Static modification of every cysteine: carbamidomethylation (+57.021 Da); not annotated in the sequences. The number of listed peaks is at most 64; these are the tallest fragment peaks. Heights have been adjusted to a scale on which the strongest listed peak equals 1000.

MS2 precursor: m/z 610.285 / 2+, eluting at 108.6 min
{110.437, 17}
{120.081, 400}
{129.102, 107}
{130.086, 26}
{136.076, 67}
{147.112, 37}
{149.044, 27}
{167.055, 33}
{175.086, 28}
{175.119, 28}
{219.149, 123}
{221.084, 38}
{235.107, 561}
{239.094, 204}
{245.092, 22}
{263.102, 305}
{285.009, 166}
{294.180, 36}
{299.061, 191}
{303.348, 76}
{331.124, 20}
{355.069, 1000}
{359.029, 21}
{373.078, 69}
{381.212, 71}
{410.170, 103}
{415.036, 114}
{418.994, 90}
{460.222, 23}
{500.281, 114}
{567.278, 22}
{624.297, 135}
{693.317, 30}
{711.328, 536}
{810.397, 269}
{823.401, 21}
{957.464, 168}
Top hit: DFFVSGGESFK (0.99)
Modified residues: none
Calculated monoisotopic mass: 1218.5557 Da
Share of listed intensity explained: 54%
Cleavages seen: 8 of 10
Residues whose order the peaks leave open: D1-F2, G7-E8
Assigned peaks:
{110.437, 17} = unassigned
{120.081, 400} = immonium F
{129.102, 107} = y1-H2O
{130.086, 26} = y1-NH3
{136.076, 67} = unassigned
{147.112, 37} = y1
{149.044, 27} = unassigned
{167.055, 33} = unassigned
{175.086, 28} = unassigned
{175.119, 28} = unassigned
{219.149, 123} = unassigned
{221.084, 38} = unassigned
{235.107, 561} = a2
{239.094, 204} = unassigned
{245.092, 22} = b2-H2O
{263.102, 305} = b2
{285.009, 166} = unassigned
{294.180, 36} = y2
{299.061, 191} = unassigned
{303.348, 76} = unassigned
{331.124, 20} = int. SGGE
{355.069, 1000} = unassigned
{359.029, 21} = unassigned
{373.078, 69} = unassigned
{381.212, 71} = y3
{410.170, 103} = b3
{415.036, 114} = unassigned
{418.994, 90} = unassigned
{460.222, 23} = unassigned
{500.281, 114} = unassigned
{567.278, 22} = y5
{624.297, 135} = y6
{693.317, 30} = y7-H2O
{711.328, 536} = y7
{810.397, 269} = y8
{823.401, 21} = unassigned
{957.464, 168} = y9

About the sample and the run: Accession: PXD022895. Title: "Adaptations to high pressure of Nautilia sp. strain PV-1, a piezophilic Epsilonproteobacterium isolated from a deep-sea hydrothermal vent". Species sampled: Nautilia sp. PV-1. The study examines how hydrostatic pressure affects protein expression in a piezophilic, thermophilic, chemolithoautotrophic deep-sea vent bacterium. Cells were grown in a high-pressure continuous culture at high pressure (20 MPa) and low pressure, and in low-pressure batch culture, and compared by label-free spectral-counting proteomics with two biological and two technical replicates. Experimental condition: strain: PV-1; material: cells; genome: NZ_CP026530. Enzyme used for proteolysis: trypsin. The data come from Q Exactive HF.